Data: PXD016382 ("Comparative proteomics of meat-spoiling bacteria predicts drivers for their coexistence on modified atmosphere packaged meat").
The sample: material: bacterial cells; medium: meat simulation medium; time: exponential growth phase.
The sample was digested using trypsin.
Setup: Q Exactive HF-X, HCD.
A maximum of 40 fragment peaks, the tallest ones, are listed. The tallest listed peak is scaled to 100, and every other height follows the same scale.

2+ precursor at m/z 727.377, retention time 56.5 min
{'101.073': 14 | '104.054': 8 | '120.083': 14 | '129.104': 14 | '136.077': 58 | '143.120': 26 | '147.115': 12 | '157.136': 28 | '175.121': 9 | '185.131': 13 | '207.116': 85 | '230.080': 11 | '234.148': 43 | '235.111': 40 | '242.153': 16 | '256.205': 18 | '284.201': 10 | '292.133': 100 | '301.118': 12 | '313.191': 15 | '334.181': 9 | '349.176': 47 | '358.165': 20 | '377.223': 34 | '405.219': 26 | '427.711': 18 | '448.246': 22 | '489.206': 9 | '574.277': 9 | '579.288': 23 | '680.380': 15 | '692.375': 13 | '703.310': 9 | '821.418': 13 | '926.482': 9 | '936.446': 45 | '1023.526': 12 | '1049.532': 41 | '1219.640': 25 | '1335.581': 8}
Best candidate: AYGLIDEIMVN(+0.98)SK
Est. probability: 99%
Formula: C64H104N14O22S
Matched intensity: 73%
Source protein: ATP-dependent Clp protease proteolytic subunit (clpP, A0AAW9JQK9)
Residues: 182-194
Order not fixed by the main ion series: A1-Y2
Matched peaks:
292.133 b_3
207.116 a_2
136.077 imm Y
349.176 y_3
936.446 y_8
234.148 y_2
1049.532 y_9
235.111 b_2
377.223 a_4
405.219 b_4
1219.640 y_11
579.288 y_5
448.246 y_4
358.165 int IDE
129.104 y_1-H2O
692.375 y_6
821.418 y_7
147.115 y_1
284.201 int GLI
489.206 int DEIM
334.181 int YGL
104.054 imm M